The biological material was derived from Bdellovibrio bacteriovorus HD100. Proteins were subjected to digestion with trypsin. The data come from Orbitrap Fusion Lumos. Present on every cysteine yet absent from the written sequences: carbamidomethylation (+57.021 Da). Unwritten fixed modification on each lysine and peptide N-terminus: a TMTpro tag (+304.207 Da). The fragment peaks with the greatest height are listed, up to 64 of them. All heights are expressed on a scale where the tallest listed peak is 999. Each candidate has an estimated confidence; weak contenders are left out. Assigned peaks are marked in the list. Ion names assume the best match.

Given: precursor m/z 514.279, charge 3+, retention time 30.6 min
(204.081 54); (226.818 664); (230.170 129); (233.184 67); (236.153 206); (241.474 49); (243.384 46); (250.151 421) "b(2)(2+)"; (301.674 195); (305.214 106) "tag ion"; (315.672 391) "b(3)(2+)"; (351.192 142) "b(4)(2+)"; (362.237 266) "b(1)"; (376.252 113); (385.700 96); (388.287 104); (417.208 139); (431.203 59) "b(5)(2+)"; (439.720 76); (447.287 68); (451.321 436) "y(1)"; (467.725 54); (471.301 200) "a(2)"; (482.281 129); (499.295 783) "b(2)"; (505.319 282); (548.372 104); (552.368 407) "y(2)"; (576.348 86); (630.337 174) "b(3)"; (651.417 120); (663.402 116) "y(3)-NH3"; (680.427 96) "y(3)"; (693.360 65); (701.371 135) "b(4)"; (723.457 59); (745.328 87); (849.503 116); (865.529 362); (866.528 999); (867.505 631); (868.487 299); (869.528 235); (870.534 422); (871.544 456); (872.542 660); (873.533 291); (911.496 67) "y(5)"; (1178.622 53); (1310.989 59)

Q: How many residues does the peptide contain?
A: Residues: 8.

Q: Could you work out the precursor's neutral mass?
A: By the relation M = (m/z − 1.00728) × 3, M is 1539.815 Da.

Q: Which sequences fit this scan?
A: GHMACQTK
Posterior probability: 99%

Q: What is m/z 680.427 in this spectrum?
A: Peak m/z 680.427 -> y(3): the last 3 residues (QTK), charge 1+.

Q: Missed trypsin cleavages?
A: No missed cleavages.